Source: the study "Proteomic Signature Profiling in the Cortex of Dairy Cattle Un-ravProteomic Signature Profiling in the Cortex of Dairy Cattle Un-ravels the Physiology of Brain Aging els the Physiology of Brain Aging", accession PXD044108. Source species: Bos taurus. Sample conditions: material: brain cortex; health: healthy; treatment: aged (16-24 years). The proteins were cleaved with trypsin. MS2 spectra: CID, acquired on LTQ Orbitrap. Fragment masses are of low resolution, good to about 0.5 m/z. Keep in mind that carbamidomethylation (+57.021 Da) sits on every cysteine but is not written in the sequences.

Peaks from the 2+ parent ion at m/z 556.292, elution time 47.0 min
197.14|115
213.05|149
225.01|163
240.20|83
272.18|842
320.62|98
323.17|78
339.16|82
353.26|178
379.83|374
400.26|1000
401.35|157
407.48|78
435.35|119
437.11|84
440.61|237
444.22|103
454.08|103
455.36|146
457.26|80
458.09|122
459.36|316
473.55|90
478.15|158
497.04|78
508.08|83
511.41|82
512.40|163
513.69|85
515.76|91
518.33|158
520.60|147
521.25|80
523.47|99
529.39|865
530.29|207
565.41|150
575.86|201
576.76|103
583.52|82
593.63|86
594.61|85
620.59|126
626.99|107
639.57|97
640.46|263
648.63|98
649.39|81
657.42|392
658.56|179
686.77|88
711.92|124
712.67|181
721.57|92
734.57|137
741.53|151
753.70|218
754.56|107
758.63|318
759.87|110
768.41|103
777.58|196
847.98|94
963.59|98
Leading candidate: (pyro)-QIETQEKPR
Estimated confidence: 99%
Alternatives: none close
Mods: cyclisation to pyroglutamate on the N-terminus
Calculated monoisotopic mass: 1110.5669 Da
Backbone bonds with an ion: 6 of 8
Protein: Spectrin beta chain (SPTB, F1MKE9)
Location: 1925-1933
Taxon: Bos taurus
Order not fixed by the main ion series: Q1-I2, P8-R9
Fragment matches: {"y(3)+": 400.26, "y(4)+": 529.39, "y(2)+": 272.18, "y(5)+": 657.42, "y(6)++": 379.83, "y(6)+": 758.63, "y(4)+ iso1": 530.29, "y(5)+ iso1": 658.56, "b(2)+": 225.01, "y(3)+ iso1": 401.35, "b(4)+": 455.36, "a(2)+": 197.14, "b(5)+": 583.52}